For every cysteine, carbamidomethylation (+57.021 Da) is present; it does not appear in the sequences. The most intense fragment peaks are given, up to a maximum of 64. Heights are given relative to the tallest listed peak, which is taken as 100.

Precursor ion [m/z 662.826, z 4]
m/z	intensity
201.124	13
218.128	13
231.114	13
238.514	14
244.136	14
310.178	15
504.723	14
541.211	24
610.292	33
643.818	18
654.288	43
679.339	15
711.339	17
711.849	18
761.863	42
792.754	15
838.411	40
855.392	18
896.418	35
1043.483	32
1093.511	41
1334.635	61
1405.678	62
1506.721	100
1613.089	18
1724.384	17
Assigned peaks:
mz,ion
310.178,y(2) +YK
855.392,y(7)
1093.511,y(9) +TH
1334.635,y(12) +AGI
1405.678,y(13) +A
1506.721,y(14) +T
541.211,b(4)
654.288,b(5) +L
896.418,b(7) +LE
1043.483,b(8) +F
201.124,int. VT
Leading candidate: [+42.0106]-DHM[+15.9949]VLLEFVTAAGITHGMDELYK (doubtful, 30%)

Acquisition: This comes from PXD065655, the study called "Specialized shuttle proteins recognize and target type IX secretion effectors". Species sampled: Flavobacterium johnsoniae. Cells cross-linked with DSSO, lysed in DDM, anti-GFP agarose pull-down, short SDS-PAGE stacking, in-gel trypsin digest; nanoLC C18 50 cm, Q Exactive Plus, data-dependent top-10 HCD, label-free quantification. Experimental condition: strain: CJ1827 (streptomycin-resistant derivative of ATCC 17061); material: cell lysate; medium: Casitone Yeast Extract (CYE); extract: anti-GFP co-immunoprecipitation after DSSO cross-linking. Peptides were generated by digestion with trypsin. Spectrometer: Q Exactive Plus. Charge deconvolution was applied to those fragments whose charge was readable.